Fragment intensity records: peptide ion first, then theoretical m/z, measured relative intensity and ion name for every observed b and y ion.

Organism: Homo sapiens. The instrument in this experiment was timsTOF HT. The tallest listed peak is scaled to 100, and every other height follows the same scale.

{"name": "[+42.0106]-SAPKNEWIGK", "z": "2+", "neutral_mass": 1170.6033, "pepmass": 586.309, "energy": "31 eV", "data": [[204.134, 65, "y2"], [503.298, 100, "y4"], [540.278, 58, "b5"], [632.340, 78, "y5"], [746.383, 100, "y6"]]}

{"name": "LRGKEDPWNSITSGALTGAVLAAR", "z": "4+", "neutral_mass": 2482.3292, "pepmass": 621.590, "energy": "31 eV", "data": [[430.277, 29, "y4"], [491.759, 100, "b8²⁺"], [529.346, 42, "y5"], [657.404, 57, "y7"], [699.362, 65, "b12²⁺"], [699.378, 42, "b6"], [758.452, 23, "y8"], [771.389, 48, "b14²⁺"], [806.908, 43, "b15²⁺"], [863.450, 24, "b16²⁺"], [1027.537, 19, "b20²⁺"]]}

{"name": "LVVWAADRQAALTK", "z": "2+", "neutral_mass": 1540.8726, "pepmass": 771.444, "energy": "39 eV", "data": [[248.160, 43, "y2"], [312.228, 44, "b3"], [361.245, 59, "y3"], [432.282, 52, "y4"], [498.307, 34, "b4"], [503.319, 30, "y5"], [569.345, 75, "b5"], [631.377, 52, "y6"], [640.382, 35, "b6"], [755.409, 17, "b7"], [787.478, 29, "y7"], [902.505, 54, "y8"], [911.510, 43, "b8"], [973.543, 100, "y9"], [1044.580, 40, "y10"], [1181.643, 23, "b11"], [1230.659, 48, "y11"], [1294.727, 61, "b12"], [1329.727, 41, "y12"], [1395.774, 12, "b13"]]}

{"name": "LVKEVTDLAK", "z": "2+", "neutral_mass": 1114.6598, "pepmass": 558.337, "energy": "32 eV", "data": [[331.234, 42, "y3"], [446.261, 40, "y4"], [470.297, 68, "b4"], [547.309, 71, "y5"], [646.377, 55, "y6"], [775.420, 61, "y7"], [785.440, 42, "b7"], [898.524, 64, "b8"], [903.515, 100, "y8"], [969.562, 47, "b9"], [1002.583, 50, "y9"]]}

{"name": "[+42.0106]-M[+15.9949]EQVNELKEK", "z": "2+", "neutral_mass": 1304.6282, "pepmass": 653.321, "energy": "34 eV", "data": [[276.155, 58, "y2"], [319.096, 100, "b2"], [517.334, 75, "y4"], [546.223, 86, "b4"], [646.377, 34, "y5"], [660.266, 55, "b5"], [760.420, 45, "y6"], [789.308, 68, "b6"], [859.488, 68, "y7"], [902.392, 44, "b7"], [987.547, 58, "y8"], [1116.589, 44, "y9"], [1159.530, 55, "b9"]]}

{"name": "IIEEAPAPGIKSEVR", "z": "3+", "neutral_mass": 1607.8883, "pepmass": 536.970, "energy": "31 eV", "data": [[227.175, 25, "b2"], [274.187, 7, "y2"], [309.682, 12, "y5²⁺"], [356.218, 26, "b3"], [394.735, 29, "y7²⁺"], [403.230, 19, "y3"], [443.261, 100, "y8²⁺"], [478.780, 29, "y9²⁺"], [485.261, 13, "b4"], [490.262, 8, "y4"], [527.306, 57, "y10²⁺"], [556.298, 11, "b5"], [562.825, 52, "y11²⁺"], [618.357, 34, "y5"], [627.346, 19, "y12²⁺"], [653.350, 7, "b6"], [691.867, 60, "y13²⁺"], [731.441, 11, "y6"], [748.409, 43, "y14²⁺"], [788.462, 6, "y7"], [885.515, 61, "y8"], [956.552, 20, "y9"], [1053.605, 11, "y10"], [1124.642, 8, "y11"], [1253.685, 6, "y12"]]}

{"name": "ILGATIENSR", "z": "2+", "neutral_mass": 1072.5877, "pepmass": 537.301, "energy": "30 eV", "data": [[227.175, 35, "b2"], [284.197, 9, "b3"], [355.234, 8, "b4"], [376.194, 8, "y3"], [456.282, 14, "b5"], [505.237, 11, "y4"], [569.366, 14, "b6"], [618.321, 30, "y5"], [719.368, 25, "y6"], [790.405, 17, "y7"], [812.451, 8, "b8"], [847.427, 100, "y8"], [960.511, 42, "y9"]]}

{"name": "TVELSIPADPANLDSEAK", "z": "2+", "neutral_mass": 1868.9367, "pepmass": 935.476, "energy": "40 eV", "data": [[330.166, 39, "b3"], [434.225, 32, "y4"], [443.250, 87, "b4"], [530.282, 18, "b5"], [643.366, 38, "b6"], [662.336, 14, "y6"], [926.483, 32, "b9"], [944.468, 30, "y9"], [1059.495, 45, "y10"], [1130.532, 16, "y11"], [1227.585, 100, "y12"], [1340.669, 39, "y13"], [1427.701, 20, "y14"]]}

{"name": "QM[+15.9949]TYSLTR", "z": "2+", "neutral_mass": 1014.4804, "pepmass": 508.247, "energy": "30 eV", "data": [[276.101, 50, "b2"], [389.251, 37, "y3"], [476.283, 53, "y4"], [639.346, 39, "y5"], [740.394, 100, "y6"], [841.376, 39, "b7"], [887.429, 28, "y7"]]}

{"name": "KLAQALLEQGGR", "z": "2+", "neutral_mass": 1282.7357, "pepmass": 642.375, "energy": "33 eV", "data": [[441.282, 68, "b4"], [546.263, 79, "y5"], [625.403, 75, "b6"], [659.347, 100, "y6"], [772.431, 33, "y7"], [843.468, 50, "y8"], [1042.564, 99, "y10"], [1155.648, 23, "y11"]]}

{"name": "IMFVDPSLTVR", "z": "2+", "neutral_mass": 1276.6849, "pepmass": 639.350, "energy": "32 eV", "data": [[245.132, 100, "b2"], [375.235, 67, "y3"], [392.200, 91, "b3"], [491.269, 26, "b4"], [672.404, 29, "y6"], [787.431, 79, "y7"], [886.499, 17, "y8"], [1033.568, 31, "y9"], [1164.608, 22, "y10"]]}

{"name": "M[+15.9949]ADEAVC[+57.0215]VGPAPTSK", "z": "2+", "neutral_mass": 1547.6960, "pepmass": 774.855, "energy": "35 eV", "data": [[219.080, 25, "b2"], [334.107, 49, "b3"], [432.245, 60, "y4"], [463.149, 59, "b4"], [503.282, 39, "y5"], [534.186, 39, "b5"], [600.335, 66, "y6"], [633.255, 31, "b6"], [657.357, 65, "y7"], [756.425, 77, "y8"], [793.286, 82, "b7"], [892.354, 82, "b8"], [916.456, 44, "y9"], [949.375, 42, "b9"], [1015.524, 100, "y10"], [1086.561, 30, "y11"], [1117.465, 33, "b11"], [1315.566, 43, "b13"], [1330.631, 25, "y13"], [1401.668, 58, "y14"]]}